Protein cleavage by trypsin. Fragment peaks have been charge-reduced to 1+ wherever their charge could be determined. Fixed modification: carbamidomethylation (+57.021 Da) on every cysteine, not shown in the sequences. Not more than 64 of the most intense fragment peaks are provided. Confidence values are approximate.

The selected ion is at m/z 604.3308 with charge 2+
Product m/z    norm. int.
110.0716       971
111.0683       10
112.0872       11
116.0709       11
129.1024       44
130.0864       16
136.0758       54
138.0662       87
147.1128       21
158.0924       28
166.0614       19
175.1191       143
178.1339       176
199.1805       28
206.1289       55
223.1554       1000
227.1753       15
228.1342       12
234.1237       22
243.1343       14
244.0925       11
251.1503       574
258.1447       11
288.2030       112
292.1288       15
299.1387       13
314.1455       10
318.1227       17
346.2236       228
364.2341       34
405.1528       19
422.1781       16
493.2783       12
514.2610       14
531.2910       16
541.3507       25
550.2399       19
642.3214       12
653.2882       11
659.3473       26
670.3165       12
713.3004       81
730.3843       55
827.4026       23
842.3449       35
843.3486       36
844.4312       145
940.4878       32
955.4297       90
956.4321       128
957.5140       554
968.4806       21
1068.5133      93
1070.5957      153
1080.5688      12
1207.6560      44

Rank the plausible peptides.
HILNAQNEIR (almost certain, 99%)

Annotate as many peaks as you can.
175.1191 -> y1, 288.2030 -> y2, 531.2910 -> y4, 659.3473 -> y5, 730.3843 -> y6, 844.4312 -> y7, 957.5140 -> y8, 1070.5957 -> y9, 251.1503 -> b2, 364.2341 -> b3, 158.0924 -> y1-NH3, 514.2610 -> y4-NH3, 642.3214 -> y5-NH3, 827.4026 -> y7-NH3, 940.4878 -> y8-NH3, 346.2236 -> b3-H2O, 223.1554 -> a2, 1207.6560 -> precursor, 199.1805 -> internal-IL-CO, 227.1753 -> internal-IL, 228.1342 -> internal-LN, 243.1343 -> internal-EI, 244.0925 -> internal-NE, 314.1455 -> internal-NAQ, 110.0716 -> imm H, 112.0872 -> imm R-NH3

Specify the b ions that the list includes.
b2 and b3.

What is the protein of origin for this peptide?
DDB1- and CUL4-associated factor 13 (SFRICE_012214, A0A2H1V2I6, Spodoptera frugiperda), residues 401 to 410 (shared; other genes: 1).

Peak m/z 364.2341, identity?
You are looking at b3 at m/z 364.2341, which corresponds to the first 3 residues (HIL), charge 1+.

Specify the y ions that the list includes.
y1, y2, y4, y5, y6, y7, y8 and y9.